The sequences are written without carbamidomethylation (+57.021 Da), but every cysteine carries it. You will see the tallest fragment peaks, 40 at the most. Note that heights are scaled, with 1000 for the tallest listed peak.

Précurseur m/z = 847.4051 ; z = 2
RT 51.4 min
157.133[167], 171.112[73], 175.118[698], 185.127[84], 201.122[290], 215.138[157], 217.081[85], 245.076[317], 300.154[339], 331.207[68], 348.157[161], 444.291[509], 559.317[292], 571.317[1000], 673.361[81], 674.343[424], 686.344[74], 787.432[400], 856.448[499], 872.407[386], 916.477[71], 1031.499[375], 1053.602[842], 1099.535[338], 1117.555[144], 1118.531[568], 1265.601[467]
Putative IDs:
#1 LMAEFADELDN[Deamidated]LGVR | 0.99
PTMs: deamidation on N11; Cleavages seen: 8 of 14; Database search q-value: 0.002; Observed mass: 1692.796 Da
Annotated peaks:
157.133[167] "unknown", 171.112[73] "unknown", 175.118[698] "y(1)", 185.127[84] "unknown", 201.122[290] "unknown", 215.138[157] "unknown", 217.081[85] "unknown", 245.076[317] "unknown", 300.154[339] "unknown", 331.207[68] "y(3)", 348.157[161] "unknown", 444.291[509] "y(4)", 559.317[292] "y(5)", 571.317[1000] "unknown", 673.361[81] "unknown", 674.343[424] "y(6)", 686.344[74] "unknown", 787.432[400] "y(7)", 856.448[499] "unknown", 872.407[386] "unknown", 916.477[71] "y(8)", 1031.499[375] "y(9)", 1053.602[842] "unknown", 1099.535[338] "unknown", 1117.555[144] "unknown", 1118.531[568] "unknown", 1265.601[467] "unknown"

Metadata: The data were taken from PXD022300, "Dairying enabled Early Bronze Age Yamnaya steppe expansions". Sample details: organism: Homo sapiens; material: dental calculus (ancient). Peptides were generated by digestion with trypsin. Instrument of acquisition: Q Exactive HF.